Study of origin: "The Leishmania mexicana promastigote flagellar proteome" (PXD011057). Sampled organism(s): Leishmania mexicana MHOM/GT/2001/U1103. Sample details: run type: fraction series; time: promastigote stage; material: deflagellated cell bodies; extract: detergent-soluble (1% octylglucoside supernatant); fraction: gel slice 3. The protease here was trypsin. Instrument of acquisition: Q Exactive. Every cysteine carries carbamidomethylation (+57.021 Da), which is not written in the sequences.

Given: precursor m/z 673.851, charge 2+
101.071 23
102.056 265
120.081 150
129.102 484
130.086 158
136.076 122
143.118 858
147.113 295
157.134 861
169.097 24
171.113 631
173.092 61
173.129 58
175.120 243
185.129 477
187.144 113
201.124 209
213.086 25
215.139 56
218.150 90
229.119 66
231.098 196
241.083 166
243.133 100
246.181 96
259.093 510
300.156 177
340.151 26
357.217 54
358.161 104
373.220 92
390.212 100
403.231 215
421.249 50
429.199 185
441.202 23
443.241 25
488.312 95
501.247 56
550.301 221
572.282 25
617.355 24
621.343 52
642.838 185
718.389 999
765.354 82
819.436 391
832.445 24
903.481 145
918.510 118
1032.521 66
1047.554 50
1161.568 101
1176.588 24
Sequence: AVEEVTPAFGQAK
Conf.: confident, 99%
Mods: none
Share of listed intensity explained: 67%
Backbone bonds with an ion: 10 of 12
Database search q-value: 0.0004
Organism: Leishmania mexicana
Order not fixed by the main ion series: A1-V2, G10-Q11
Peak labels: [(718.389, "y7"), (143.118, "a2"), (171.113, "b2"), (259.093, "int EE"), (129.102, "y1-H2O"), (819.436, "y8"), (147.113, "y1"), (102.056, "imm. E"), (550.301, "y5"), (403.231, "y4"), (201.124, "y2-NH3"), (231.098, "int EE-CO"), (429.199, "b4"), (300.156, "b3"), (241.083, "int EE-H2O"), (130.086, "y1-NH3"), (120.081, "imm. F"), (918.510, "y9"), (358.161, "int VEE"), (218.150, "y2"), (229.119, "int VE"), (501.247, "int PAFGQ"), (621.343, "y6"), (1047.554, "y10"), (340.151, "int VEE-H2O"), (572.282, "int PAFGQA"), (169.097, "int PA"), (1176.588, "y11"), (101.071, "imm. Q")]